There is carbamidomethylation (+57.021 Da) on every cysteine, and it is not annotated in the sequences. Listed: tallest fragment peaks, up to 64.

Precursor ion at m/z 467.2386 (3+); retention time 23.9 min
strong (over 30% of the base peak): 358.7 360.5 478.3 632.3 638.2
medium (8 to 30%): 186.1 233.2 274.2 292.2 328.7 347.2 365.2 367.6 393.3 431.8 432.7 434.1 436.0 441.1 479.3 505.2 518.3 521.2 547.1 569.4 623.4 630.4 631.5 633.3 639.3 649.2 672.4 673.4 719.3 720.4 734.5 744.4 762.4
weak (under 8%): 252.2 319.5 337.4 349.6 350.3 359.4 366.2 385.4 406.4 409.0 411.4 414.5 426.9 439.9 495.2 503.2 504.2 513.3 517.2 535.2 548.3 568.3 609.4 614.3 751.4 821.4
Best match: HNIICLQNDHK(+8.01) (99%)
Elemental formula: C52[13C]6H94N18[15N]2O18S
Calculated monoisotopic mass: 1398.6918 Da
Mass error: +1.6 ppm
Explained intensity: 27%
Bonds covered: 7 of 10
Neutral mass: 1398.694 Da
Order not shown by the fragments: H1-N2, N8-D9, H10-K11
Matched peaks:
292.2  y2
521.2  y4
649.2  y5
762.4  y6
518.3  y8^2
252.2  b2
365.2  b3
478.3  b4
638.2  b5
751.4  b6
274.2  y2-18
503.2  y4-18
504.2  y4-17
347.2  b3-18
366.2  b3+i
639.3  b5+i

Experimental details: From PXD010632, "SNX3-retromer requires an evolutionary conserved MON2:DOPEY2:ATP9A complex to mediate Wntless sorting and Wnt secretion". Sample source (organism): Homo sapiens. SILAC-labelled (light/medium/heavy) RPE-1 cells lysed in NP40 buffer; GFP nanotrap immunoisolation; pooled beads eluted in LDS buffer; SDS-PAGE separation; LC-MS/MS on LTQ Orbitrap Velos. Sample conditions: strain: RPE-1; material: cell lysate; extract: GFP nanotrap immunoprecipitation; silac channels: GFP (light), GFP-SNX3 (medium), GFP-SNX12 (heavy). Protease: trypsin. Precursors were fragmented using CID; instrument: LTQ Orbitrap Velos. Low-resolution MS/MS; allow 0.5 m/z on fragment masses.